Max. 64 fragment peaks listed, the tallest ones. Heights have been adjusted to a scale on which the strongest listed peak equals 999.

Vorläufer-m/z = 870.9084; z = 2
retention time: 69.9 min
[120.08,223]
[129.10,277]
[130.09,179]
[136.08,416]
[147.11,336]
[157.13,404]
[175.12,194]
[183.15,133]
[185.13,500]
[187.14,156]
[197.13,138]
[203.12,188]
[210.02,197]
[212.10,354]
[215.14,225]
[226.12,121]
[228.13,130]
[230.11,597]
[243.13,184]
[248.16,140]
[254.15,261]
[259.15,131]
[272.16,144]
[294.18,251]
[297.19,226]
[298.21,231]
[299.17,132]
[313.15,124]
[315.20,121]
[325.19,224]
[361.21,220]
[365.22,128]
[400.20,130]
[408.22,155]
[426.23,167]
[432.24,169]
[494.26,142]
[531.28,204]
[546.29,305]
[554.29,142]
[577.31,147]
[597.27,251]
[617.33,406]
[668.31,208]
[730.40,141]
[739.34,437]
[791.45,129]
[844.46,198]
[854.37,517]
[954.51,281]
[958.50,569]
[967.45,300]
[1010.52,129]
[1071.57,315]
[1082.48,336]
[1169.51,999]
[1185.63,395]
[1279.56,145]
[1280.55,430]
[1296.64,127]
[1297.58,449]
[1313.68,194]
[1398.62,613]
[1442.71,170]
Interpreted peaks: 120.08: imm F, 129.10: y_1-H2O, 130.09: y_1-NH3, 147.11: y_1, 187.14: TL-CO internal, 197.13: TL-H2O internal, 212.10: b_3-H2O, 215.14: TL internal, 230.11: b_3, 254.15: GTL-H2O internal, 272.16: GTL internal, 294.18: y_2, 325.19: b_4-H2O, 365.22: y_3, 426.23: b_5-H2O, 494.26: y_4, 554.29: b_6-H2O, 597.27: y_5, 668.31: y_6, 739.34: y_7, 854.37: y_8, 967.45: y_9, 1082.48: y_10, 1169.51: y_11, 1279.56: y_12-H2O, 1280.55: y_12-NH3, 1297.58: y_12, 1398.62: y_13
Hits:
- AGTLTQSDIDAACEAFK (0.99)
Modifications: none
Chemical formula: C73H117N19O28S
Theoretical neutral mass: 1739.8036 Da
Precursor error: -0.8 ppm
Explained intensity: 52%
Cleavages seen: 14 of 16
Source protein: Putative lipoprotein (PBR_0668, D8DZR1)
Protein positions: 81-97
Organism: Segatella baroniae
Precursor neutral mass: 1739.802 Da

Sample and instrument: The sample under study is from Segatella baroniae B14. Sample conditions: strain: B14; material: cells; medium: M2-B. Peptides were generated by digestion with trypsin. Instrument: Q Exactive HF (fragmentation by HCD).